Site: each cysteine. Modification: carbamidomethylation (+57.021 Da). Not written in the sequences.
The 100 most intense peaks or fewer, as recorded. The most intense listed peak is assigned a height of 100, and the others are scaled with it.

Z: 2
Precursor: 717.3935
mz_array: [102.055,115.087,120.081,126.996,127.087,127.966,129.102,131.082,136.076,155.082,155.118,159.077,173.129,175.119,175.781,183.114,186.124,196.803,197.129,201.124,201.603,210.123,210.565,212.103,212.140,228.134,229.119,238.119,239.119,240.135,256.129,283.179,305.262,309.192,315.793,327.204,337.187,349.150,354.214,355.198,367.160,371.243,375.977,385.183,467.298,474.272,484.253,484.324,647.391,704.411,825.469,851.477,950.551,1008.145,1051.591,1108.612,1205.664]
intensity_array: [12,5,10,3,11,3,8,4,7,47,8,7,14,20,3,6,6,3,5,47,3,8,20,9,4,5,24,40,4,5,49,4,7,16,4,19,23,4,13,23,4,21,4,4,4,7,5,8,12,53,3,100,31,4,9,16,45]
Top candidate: VEPGTVFGYLPVR - 99%
Modified residues: none
Chemical formula: C68H104N16O18
Matched intensity: 74%
Bonds covered: 10 of 12
Protein: Outer membrane protein assembly factor BamA (bamA, Q0KA24)
Position in protein: 75-87
Observed mass: 1432.772 Da
Stretches of unproven order: V1-E2, P11-V12
Explained peaks: 102.055: imm E, 120.081: imm F, 127.087: internal-PG-CO, 131.082: internal-GT-CO, 136.076: imm Y, 155.082: internal-PG, 159.077: internal-GT, 175.119: y1, 197.129: internal-PV, 201.124: a2, 229.119: b2, 238.119: internal-PGT-H2O, 239.119: internal-PGT-H2O M+1, 256.129: internal-PGT, 354.214: y3-NH3, 355.198: internal-PGTV, 371.243: y3, 467.298: y4-NH3, 484.324: y4, 647.391: y5, 704.411: y6, 851.477: y7, 950.551: y8, 1051.591: y9, 1108.612: y10, 1205.664: y11

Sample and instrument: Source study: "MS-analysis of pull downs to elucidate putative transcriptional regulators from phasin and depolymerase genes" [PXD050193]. This sample is of Cupriavidus necator H16 origin. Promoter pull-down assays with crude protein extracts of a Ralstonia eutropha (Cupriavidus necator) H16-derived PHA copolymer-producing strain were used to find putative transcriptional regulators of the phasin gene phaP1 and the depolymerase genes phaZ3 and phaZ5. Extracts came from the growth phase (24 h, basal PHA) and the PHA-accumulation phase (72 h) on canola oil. Sample details: strain: Re2058/pCB113 (derived from H16); material: promoter pull-down eluate from crude protein extract; medium: mineral salts medium with canola oil and urea; treatment: promoter DNA pull-down. Digestion protease: trypsin. Data acquired on Q Exactive HF. Fragment m/z values are singly charged equivalents where a charge could be assigned, and as recorded otherwise.